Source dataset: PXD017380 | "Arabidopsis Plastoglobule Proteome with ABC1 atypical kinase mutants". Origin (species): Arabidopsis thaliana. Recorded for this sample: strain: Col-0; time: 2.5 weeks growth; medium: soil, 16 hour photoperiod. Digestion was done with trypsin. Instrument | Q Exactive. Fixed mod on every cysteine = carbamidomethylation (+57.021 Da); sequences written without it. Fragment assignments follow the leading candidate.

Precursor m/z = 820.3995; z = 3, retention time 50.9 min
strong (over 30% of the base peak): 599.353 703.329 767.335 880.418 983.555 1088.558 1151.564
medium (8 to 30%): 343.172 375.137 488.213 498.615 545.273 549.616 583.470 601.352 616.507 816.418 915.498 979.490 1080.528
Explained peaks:
| m/z | ion |
|---|---|
| 767.335 | y7 |
| 880.418 | y8 +L |
| 979.490 | y9 +V |
| 1080.528 | y10 +T |
| 1151.564 | y11 +A |
| 375.137 | b3 +DQM |
| 488.213 | b4 +I |
| 703.329 | y7-CH4SO |
| 816.418 | y8-CH4SO |
Interpretation: DQMIDTYLNTLATVLGSM[Oxidation]EEAK
Posterior probability: 0.90
Close rivals: none in contention
Mods: oxidation on M18; Molecular formula: C104H171N25O39S2; Share of listed intensity explained: 56%; Cleavages seen: 7 of 21; Precursor neutral mass: 2458.177 Da; Order not shown by the fragments: D1-M3, D5-L11, G16-K22